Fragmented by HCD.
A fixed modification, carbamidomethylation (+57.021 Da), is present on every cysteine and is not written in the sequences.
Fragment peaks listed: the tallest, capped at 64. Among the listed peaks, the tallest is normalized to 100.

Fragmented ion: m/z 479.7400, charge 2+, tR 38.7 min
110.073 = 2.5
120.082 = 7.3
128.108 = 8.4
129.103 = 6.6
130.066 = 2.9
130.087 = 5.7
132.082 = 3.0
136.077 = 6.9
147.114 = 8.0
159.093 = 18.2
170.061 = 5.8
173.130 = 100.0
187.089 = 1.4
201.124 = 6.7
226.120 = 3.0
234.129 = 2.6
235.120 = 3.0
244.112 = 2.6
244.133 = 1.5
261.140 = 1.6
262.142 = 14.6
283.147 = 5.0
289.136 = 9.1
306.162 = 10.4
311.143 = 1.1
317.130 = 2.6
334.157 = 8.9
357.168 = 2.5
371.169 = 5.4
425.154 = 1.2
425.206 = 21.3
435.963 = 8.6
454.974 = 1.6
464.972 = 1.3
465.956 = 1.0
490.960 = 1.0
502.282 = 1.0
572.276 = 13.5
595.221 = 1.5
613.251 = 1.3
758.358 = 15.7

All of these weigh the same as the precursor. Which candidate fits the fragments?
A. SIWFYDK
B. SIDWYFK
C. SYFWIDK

Answer: A

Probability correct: 99%
Matched peaks: 120.082: immonium F, 129.103: y1-H2O, 130.087: y1-NH3, 136.077: immonium Y, 147.114: y1, 159.093: immonium W, 173.130: a2, 201.124: b2, 244.133: y2-H2O, 262.142: y2, 283.147: FY-CO internal, 306.162: WF-CO internal, 311.143: FY internal, 334.157: WF internal, 371.169: y5-NH3^2, 425.206: y3, 572.276: y4, 758.358: y5